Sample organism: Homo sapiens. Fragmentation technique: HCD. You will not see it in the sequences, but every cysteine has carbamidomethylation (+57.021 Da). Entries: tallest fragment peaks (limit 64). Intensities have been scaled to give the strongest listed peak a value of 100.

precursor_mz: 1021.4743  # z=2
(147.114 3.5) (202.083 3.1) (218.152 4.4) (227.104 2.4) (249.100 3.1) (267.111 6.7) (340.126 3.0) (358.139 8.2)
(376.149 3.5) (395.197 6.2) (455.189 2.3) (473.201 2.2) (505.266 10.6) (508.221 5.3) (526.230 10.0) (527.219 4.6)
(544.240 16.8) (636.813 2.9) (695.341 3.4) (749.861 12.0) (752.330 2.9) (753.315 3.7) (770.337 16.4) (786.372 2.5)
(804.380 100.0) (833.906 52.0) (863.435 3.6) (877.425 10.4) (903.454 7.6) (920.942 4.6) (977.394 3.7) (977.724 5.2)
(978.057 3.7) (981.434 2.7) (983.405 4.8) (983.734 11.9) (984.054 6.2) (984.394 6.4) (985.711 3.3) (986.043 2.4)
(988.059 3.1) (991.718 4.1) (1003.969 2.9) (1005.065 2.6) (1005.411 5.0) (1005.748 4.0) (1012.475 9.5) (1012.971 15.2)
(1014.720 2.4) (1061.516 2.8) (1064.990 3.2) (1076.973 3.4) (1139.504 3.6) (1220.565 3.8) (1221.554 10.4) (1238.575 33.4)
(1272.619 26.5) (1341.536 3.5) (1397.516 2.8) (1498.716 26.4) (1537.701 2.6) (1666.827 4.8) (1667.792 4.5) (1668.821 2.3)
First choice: SNSSPAPEPNSAVPSDGTEAK
How sure: 99%
Modified residues: none; Calculated mass: 2040.9236 Da; Intensity explained: 78%; Cleavages seen: 12 of 20; Protein match: B-cell CLL/lymphoma 7 protein family member A (BCL7A, Q4VC05); Location: 111-131; Taxon: Homo sapiens
Matched peaks:
y1: 147.114
b2: 202.083
y2: 218.152
internal PE: 227.104
b4-H2O: 358.139
b4: 376.149
internal PAPE: 395.197
b5-H2O: 455.189
b5: 473.201
y5: 505.266
b6-H2O: 526.230
b6-NH3: 527.219
b6: 544.240
y13 2+: 636.813
y15 2+: 749.861
b8-H2O: 752.330
b8-NH3: 753.315
b8: 770.337
y8-H2O: 786.372
y8: 804.380
y17 2+: 833.906
y18 2+: 877.425
y9: 903.454
y19 2+: 920.942
b10: 981.434
precursor-H2O 2+: 1012.475
precursor-NH3 2+: 1012.971
y11: 1061.516
b12: 1139.504
b13-H2O: 1220.565
b13-NH3: 1221.554
b13: 1238.575
y13: 1272.619
y15: 1498.716
b16: 1537.701